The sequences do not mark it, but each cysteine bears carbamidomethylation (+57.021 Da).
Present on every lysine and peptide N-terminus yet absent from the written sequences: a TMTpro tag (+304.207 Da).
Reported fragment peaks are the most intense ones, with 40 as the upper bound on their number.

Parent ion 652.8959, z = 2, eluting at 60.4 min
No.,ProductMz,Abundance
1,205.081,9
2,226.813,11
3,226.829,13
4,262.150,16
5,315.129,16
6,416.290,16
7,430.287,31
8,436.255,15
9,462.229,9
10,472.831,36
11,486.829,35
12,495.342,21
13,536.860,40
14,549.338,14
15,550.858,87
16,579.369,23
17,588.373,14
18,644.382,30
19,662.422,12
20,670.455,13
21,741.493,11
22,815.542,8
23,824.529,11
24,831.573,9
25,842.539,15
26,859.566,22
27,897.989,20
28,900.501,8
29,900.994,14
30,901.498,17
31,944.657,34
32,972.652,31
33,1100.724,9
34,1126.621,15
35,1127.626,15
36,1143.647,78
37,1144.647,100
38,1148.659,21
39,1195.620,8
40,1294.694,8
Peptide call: RIIATLQGE
Estimated probability: 95%
Other contenders: none
Elemental formula: C51[13C]7H102N14[15N]2O17; Intensity explained: 40%; Precursor neutral mass: 1303.777 Da; Residues the ladder does not order: R1-T5
Peak annotations: 205.081 (y2); 859.566 (b5); 430.287 (b5 2+); 972.652 (b6); 486.829 (b6 2+); 550.858 (b7 2+); 579.369 (b8 2+); 315.129 (y3-H2O); 670.455 (b3-NH3); 741.493 (b4-NH3); 842.539 (b5-NH3); 831.573 (a5); 944.657 (a6); 644.382 (parent-NH3 2+)

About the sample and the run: The digestion used trypsin. Run on Orbitrap Fusion Lumos.